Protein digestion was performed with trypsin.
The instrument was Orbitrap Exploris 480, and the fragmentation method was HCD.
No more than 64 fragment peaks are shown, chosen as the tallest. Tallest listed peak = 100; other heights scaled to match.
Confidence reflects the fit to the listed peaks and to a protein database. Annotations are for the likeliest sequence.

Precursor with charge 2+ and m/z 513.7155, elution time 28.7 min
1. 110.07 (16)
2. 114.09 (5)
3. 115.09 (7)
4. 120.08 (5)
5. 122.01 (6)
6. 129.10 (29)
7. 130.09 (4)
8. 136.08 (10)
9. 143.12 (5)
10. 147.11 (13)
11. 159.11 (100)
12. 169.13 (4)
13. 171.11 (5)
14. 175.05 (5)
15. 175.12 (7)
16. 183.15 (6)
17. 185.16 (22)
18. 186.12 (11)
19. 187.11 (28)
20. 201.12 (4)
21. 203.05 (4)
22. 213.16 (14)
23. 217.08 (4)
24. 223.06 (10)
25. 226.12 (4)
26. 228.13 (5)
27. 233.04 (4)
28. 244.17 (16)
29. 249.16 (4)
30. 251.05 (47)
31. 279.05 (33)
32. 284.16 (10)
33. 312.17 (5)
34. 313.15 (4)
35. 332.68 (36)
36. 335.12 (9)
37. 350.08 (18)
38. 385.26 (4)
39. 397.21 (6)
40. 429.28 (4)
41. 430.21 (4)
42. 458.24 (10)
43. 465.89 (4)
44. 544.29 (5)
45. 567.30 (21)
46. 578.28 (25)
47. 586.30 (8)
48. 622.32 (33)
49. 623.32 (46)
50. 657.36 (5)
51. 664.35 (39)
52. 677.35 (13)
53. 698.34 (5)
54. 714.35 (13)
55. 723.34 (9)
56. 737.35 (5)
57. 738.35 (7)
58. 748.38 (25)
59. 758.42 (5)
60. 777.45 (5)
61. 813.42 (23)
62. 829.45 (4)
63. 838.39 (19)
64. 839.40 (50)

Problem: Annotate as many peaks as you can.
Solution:
147.11  y1 +K
244.17  y2 +P
429.28  y4 +GK
578.28  y5 +C(mmts)
677.35  y6 +V
748.38  y7 +A
279.05  b2 +C(mmts)E
350.08  b3 +A
129.10  y1-H2O
130.09  y1-NH3
430.21  y8-H2O^2
122.01  a1
251.05  a2
335.12  internal C(mmts)GK

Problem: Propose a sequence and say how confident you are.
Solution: C(mmts)EAVC(mmts)GKPK
Posterior probability: 99%
Alternative assignments: none
Probable second peptide in the scan: TPATLGPNTR (2+), giving y1 175.12, y5 544.29, y6 657.36, y7 758.42, y8 829.45